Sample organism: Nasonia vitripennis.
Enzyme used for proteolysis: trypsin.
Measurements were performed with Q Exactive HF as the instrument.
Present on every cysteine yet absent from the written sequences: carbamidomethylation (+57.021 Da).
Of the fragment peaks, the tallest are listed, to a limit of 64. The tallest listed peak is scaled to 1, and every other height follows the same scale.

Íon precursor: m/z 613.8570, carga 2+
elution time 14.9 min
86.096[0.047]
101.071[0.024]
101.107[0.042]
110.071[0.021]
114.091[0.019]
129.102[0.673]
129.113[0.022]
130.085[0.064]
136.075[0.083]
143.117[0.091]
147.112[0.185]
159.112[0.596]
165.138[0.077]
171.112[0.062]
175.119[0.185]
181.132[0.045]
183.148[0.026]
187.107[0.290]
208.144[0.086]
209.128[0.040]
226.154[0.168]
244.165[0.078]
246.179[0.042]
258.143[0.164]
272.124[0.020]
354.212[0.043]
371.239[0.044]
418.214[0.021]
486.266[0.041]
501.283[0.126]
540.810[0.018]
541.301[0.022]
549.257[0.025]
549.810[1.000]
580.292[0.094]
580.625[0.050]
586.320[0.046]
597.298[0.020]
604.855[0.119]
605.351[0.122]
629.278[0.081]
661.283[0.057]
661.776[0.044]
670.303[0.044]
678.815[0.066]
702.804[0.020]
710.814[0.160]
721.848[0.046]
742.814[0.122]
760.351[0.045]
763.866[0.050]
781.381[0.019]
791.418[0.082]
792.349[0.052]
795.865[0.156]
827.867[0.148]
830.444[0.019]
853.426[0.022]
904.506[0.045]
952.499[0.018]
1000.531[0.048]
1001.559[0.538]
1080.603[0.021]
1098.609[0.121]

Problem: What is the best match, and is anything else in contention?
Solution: KPPLTSQQTVK
Match probability: 99%
Other possibilities: nothing close

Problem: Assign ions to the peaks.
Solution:
ion	m/z
y_1	147.112
y_2	246.179
y_7	791.418
y_8	904.506
y_9	1001.559
y_9(2+)	501.283
y_10	1098.609
y_10(2+)	549.810
b_2	226.154
b_10	1080.603
b_10(2+)	540.810
y_1-18	129.102
y_1-17	130.085
y_5-17	586.320
y_10-17(2+)	541.301
b_2-18	208.144
b_2-17	209.128
a_1	101.107
precursor-18(2+)	604.855
Imm-L/I	86.096
Imm-Q	101.071

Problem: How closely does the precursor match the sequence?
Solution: Computed m/z 613.8588, giving -2.9 ppm error.